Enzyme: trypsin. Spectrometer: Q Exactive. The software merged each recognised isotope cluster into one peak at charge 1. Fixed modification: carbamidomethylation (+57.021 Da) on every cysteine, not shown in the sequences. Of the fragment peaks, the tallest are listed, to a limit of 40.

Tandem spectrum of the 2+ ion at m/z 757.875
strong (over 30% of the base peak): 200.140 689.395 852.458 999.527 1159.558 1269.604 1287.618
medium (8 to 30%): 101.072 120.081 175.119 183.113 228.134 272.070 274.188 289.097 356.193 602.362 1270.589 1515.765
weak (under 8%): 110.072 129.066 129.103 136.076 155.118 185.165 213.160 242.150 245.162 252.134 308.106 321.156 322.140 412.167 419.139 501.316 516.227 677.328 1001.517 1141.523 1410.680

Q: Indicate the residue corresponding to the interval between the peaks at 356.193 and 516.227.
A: The peaks are 160.034 apart, matching cysteine (C) with carbamidomethylation with residue mass 160.031.

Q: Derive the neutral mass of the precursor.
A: With 1.00728 as the proton mass, (m/z − 1.00728) × 2 = 1513.735 Da.

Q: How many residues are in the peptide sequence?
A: The peptide has 12 residues.

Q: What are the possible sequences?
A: NLQCFYSTNIVR (confidence 99%)

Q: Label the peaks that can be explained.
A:
175.119 y(1)
274.188 y(2)
501.316 y(4)
602.362 y(5)
689.395 y(6)
852.458 y(7)
999.527 y(8)
1159.558 y(9)
1287.618 y(10)
228.134 b(2)
356.193 b(3)
516.227 b(4)
1269.604 y(10)-H2O
1270.589 y(10)-NH3
200.140 a(2)
185.165 int IV-CO
213.160 int IV
242.150 int LQ
289.097 int QC
308.106 int CF
101.072 Q immonium
120.081 F immonium
136.076 Y immonium

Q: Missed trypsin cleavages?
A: Missed cleavages: none.

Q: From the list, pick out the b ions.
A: b2, b3 and b4.

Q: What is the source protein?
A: Protein kinase, putative (Tb10.70.4100, Q38BR3), residues 360 to 371.